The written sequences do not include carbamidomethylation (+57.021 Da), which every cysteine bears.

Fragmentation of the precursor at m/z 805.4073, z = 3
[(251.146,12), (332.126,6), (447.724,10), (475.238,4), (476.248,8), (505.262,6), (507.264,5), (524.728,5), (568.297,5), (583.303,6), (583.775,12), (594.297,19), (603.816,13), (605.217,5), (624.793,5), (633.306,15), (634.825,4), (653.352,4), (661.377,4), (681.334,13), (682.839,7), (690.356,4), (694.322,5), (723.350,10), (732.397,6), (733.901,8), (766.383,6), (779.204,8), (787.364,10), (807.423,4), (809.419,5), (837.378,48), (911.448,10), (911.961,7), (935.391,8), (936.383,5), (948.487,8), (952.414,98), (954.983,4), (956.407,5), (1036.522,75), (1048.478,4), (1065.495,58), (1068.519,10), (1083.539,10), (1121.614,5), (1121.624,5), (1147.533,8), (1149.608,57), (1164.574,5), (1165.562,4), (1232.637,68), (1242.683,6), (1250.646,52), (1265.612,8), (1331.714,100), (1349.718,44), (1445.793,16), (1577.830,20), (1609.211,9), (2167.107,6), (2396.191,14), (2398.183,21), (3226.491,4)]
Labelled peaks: y4 at 507.264, y5 +S at 594.297, y6 +E at 723.350, y7 +N at 837.378, y8 +N[Deamidated] at 952.414, y9 +L at 1065.495, y10 +V at 1164.574, y11 +T at 1265.612, y11^2 at 633.306, b2 +LH at 251.146, b6 at 694.322, b7 +L at 807.423, b8^2 +S at 447.724, b10 +AA at 1036.522, b11 +I at 1149.608, b12 +T at 1250.646, b13 +V at 1349.718, b15 +LN[Deamidated] at 1577.830, y8-NH3 at 935.391, y9-NH3 at 1048.478, y9-NH3^2 at 524.728, y10-NH3 at 1147.533, y11-NH3^2 at 624.793, y12-NH3^2 at 681.334, b12-H2O at 1232.637, b13-H2O at 1331.714, b14-NH3 at 1445.793, a11 at 1121.614
Sequence: LHPMSQLSAAITVLN[Deamidated]NESNFAR
Estimated probability: 0.98
Other possibilities: none found
Mods: deamidation on N15; Share of listed intensity explained: 75%; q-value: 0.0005; From protein: Citrate synthase (Csl, Q80X68); Taxon: Mus musculus; Order not fixed by the main ion series: L1-H2, P3-Q6, N19-R22

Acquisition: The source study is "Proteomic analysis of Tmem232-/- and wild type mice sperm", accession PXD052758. The sample is from Mus musculus. Conditions of this sample: material: sperm from caudal epididymis; time: 8 weeks old; multiplexed genotypes: Tmem232 knockout and wild type. Proteins were cut into peptides with trypsin. Acquisition was done on timsTOF Pro. Fragment m/z values are singly charged equivalents where a charge could be assigned, and as recorded otherwise.